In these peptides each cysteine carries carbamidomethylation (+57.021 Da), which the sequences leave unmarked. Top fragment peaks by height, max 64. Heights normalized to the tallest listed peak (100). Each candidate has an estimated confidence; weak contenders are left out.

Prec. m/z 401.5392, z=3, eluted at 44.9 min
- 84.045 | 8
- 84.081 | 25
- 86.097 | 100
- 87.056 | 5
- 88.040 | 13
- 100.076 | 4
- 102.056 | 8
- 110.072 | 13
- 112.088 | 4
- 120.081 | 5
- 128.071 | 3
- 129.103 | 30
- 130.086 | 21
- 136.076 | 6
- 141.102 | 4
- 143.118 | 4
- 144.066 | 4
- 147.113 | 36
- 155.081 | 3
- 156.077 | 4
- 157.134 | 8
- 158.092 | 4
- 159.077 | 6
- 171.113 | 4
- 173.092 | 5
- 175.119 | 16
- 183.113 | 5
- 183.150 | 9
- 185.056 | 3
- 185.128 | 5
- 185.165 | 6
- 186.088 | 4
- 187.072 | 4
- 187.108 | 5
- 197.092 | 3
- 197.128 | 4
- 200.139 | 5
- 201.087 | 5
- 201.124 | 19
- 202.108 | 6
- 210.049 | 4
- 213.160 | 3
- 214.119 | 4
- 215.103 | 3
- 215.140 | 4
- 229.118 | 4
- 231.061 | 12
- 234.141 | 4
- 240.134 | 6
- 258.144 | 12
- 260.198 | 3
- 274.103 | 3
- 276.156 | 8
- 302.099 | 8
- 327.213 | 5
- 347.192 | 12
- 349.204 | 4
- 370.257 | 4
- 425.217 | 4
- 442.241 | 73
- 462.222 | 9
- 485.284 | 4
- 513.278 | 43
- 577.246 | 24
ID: RLGDALDDAEK
Match probability: 99%
Mods: none
Calculated monoisotopic mass: 1201.5939 Da
Species: Caenorhabditis elegans
Precursor neutral mass: 1201.596 Da
Assignments: immonium L/I (86.097), b(4) (442.241), b(5) (513.278), y(1) (147.113), y(1)-H2O (129.103), immonium K-NH3 (84.081), y(5) (577.246), y(1)-NH3 (130.086), LD-CO internal (201.124), immonium D (88.040), y(3) (347.192), DD internal (231.061), y(2)-H2O (258.144), y(4) (462.222), immonium E (102.056), AL-CO internal (157.134), DDA internal (302.099), y(2) (276.156), immonium E-H2O (84.045), DA-CO internal (159.077), AE-CO internal (173.092), AL internal (185.128), b(3) (327.213), AE internal (201.087), a(5) (485.284), LD internal (229.118), b(4)-NH3 (425.217), LG internal (171.113), LG-CO internal (143.118), DA internal (187.072), immonium R-NH3 (112.088)

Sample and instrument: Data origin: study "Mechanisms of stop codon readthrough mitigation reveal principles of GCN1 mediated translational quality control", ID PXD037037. Species listed for the study: Caenorhabditis elegans and Homo sapiens. The enzyme used for digestion was trypsin. Instrument: Q Exactive HF (fragmentation by HCD).